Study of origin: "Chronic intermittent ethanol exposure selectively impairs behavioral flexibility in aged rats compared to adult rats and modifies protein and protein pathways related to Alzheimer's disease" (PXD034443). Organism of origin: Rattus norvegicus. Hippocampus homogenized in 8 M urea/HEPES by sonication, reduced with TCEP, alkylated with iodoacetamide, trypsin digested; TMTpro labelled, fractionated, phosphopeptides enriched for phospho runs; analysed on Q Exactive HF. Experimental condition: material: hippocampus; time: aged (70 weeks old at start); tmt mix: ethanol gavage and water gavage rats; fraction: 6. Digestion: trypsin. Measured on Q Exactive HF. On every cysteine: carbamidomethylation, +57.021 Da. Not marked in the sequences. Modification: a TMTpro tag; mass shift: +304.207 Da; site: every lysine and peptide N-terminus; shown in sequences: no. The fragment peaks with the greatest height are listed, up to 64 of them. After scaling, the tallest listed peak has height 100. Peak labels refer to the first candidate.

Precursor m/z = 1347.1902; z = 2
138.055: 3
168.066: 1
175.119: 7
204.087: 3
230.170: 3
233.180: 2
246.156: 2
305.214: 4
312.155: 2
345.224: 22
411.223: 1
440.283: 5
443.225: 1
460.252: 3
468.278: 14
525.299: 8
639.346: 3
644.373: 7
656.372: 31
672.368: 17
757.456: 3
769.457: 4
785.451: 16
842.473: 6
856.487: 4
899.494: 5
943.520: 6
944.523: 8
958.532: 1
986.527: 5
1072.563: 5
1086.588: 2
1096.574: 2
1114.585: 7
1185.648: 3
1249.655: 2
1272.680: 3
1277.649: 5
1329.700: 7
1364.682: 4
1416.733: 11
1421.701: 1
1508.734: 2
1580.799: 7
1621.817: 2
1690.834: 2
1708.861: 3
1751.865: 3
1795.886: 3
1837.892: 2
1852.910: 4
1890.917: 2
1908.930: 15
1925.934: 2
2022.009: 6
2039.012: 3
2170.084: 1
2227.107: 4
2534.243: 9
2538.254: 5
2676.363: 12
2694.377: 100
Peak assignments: y_1 (175.12); y_2 (246.16); tag ion (305.21); internal PVD (312.16); y_3 (345.22); internal PVDV (411.22); a_1 (440.28); y_4-NH3 (443.23); y_4 (460.25); b_1 (468.28); b_2 (525.30); y_6-NH3 (639.35); a_3 (644.37); y_6 (656.37); b_3 (672.37); a_4 (757.46); y_7 (769.46); b_4 (785.45); b_5 (842.47); y_8 (856.49); b_6 (899.49); y_9 (943.52); a_7 (958.53); b_7 (986.53); y_10 (1072.56); a_8 (1086.59); b_8-H2O (1096.57); b_8 (1114.59); y_11 (1185.65); a_9 (1249.66); y_12 (1272.68); b_9 (1277.65); y_13 (1329.70); b_10 (1364.68); y_14 (1416.73); b_11 (1421.70); b_12 (1508.73); b_13 (1621.82); y_16-NH3 (1690.83); b_15 (1837.89); y_19-H2O (1890.92); y_19 (1908.93); y_20 (2022.01)
Matches:
1. YGFLGGSQYSGSLESSIPVDVAR	99%
Molecular formula: C114[13C]7H186N28[15N]2O39 | Calculated monoisotopic mass: 2692.3669 Da | Explained intensity: 60% | Backbone bonds with an ion: 21 of 22 | From protein: TBC1 domain family, member 10b (Predicted) (Tbc1d10b, A6I9M3) | Measured neutral mass: 2692.366 Da | Residues whose order the peaks leave open: P18-V19